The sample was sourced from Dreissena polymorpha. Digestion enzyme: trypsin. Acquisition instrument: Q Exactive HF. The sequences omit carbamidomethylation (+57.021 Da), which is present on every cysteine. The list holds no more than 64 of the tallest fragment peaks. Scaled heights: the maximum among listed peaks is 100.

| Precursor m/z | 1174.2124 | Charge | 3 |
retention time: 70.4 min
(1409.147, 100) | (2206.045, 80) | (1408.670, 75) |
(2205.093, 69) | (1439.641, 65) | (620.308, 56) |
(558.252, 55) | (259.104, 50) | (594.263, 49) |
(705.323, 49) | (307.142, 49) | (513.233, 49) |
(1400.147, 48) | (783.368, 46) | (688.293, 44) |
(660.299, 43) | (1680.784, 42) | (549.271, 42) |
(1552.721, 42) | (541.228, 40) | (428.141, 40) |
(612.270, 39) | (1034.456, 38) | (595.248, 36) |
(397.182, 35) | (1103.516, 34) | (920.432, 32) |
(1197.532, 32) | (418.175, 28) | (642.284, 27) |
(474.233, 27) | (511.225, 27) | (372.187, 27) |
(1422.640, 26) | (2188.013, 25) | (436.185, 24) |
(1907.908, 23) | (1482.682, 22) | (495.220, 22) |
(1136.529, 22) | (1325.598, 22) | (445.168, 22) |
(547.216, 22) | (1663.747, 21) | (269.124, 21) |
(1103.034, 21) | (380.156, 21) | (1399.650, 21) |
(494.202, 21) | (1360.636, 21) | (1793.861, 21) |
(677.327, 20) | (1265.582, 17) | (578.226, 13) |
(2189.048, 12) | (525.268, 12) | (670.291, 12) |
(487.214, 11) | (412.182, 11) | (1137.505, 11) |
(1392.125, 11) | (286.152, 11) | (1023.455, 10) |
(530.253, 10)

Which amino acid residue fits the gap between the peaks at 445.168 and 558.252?
The gap comes to 113.084. The residue that fits is leucine or isoleucine (L/I), residue mass 113.084.

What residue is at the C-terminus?
K, lysine.

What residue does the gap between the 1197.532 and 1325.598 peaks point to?
Difference 128.066, in line with glutamine (Q) (residue mass 128.059).

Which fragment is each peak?
y2+ +CK (307.142) | y3+ +E (436.185) | y4+ +L (549.271) | y5+ +A (620.308) | y6+ +Y (783.368) | y7+ +H (920.432) | y9+ +YN (1197.532) | y10+ +Q (1325.598) | y11+ +N (1439.641) | y12+ +L (1552.721) | y13+ +Q (1680.784) | y14+ +I (1793.861) | y15+ +N (1907.908) | y18++ +PAE (1103.034) | y24++ (1408.670) | b5+ (445.168) | b6+ +L (558.252) | b7+ +F (705.323) | y3-H2O+ (418.175) | y13-NH3+ (1663.747) | y18-NH3+ (2188.013) | y21-H2O++ (1265.582) | y24-H2O++ (1399.650) | y24-NH3++ (1400.147) | b5-NH3+ (428.141) | b6-NH3+ (541.228) | b7-NH3+ (688.293) | b25-H2O++ (1360.636) | a7+ (677.327) | SGN internal (259.104) | PGN internal (269.124) | SGNL internal (372.187) | PGNQ internal (397.182) | PAEN internal (412.182) | PGNQN internal (511.225) | PAENI internal (525.268) | PGNQNT internal (612.270)

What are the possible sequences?
ADSGNLFPGNQNTPAENIQLNQYNHYALECK
Match confidence: 99%

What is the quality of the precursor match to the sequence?
The mass error is +1.1 ppm, as the calculated m/z is 1174.2111.

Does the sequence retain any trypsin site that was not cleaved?
No missed sites.

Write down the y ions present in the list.
y2, y3, y4, y5, y6, y7, y9, y10, y11, y12, y13, y14, y15, y18 and y24.

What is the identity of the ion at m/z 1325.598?
m/z 1325.598 is y10+: the last 10 residues (QYNHYALECK), charge 1+.